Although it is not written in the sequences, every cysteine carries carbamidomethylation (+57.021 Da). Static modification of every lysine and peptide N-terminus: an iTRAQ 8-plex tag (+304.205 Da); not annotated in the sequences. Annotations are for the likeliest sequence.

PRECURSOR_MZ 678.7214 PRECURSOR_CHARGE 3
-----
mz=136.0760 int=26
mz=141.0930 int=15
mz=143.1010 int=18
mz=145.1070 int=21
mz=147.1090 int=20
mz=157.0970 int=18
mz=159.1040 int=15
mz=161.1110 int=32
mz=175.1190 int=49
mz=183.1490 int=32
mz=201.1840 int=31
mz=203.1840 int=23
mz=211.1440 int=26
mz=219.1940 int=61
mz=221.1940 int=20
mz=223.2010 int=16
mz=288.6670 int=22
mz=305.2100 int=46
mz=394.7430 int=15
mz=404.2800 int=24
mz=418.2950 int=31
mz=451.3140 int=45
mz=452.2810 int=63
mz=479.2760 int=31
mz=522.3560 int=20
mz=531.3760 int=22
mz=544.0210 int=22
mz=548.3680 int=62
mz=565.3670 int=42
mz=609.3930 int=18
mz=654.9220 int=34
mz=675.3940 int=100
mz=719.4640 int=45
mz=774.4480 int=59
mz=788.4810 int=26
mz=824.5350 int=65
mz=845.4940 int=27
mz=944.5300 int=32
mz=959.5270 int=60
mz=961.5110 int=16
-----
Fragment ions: 175.1190 is y1, 774.4480 is y7, 959.5270 is y9, 479.2760 is b2, 675.3940 is b4, 788.4810 is b5, 944.5300 is b7-H2O, 305.2100 is intact tag
Peptide candidates:
- SSPVLSSLNAGSQTLLR (prob. 90%)
Precursor error: -0.0 ppm; Protein match: Uncharacterized protein (PTTT1_LOCUS25346, A0A8J9TDP9); Observed mass: 2033.142 Da; Order not shown by the fragments: S1-S2, P3-V4, S6-L8, N9-A10, G11-L16

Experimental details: Organism: Phaeodactylum tricornutum. Recorded for this sample: material: cells. Proteolytic enzyme: trypsin. Run on LTQ Orbitrap Velos.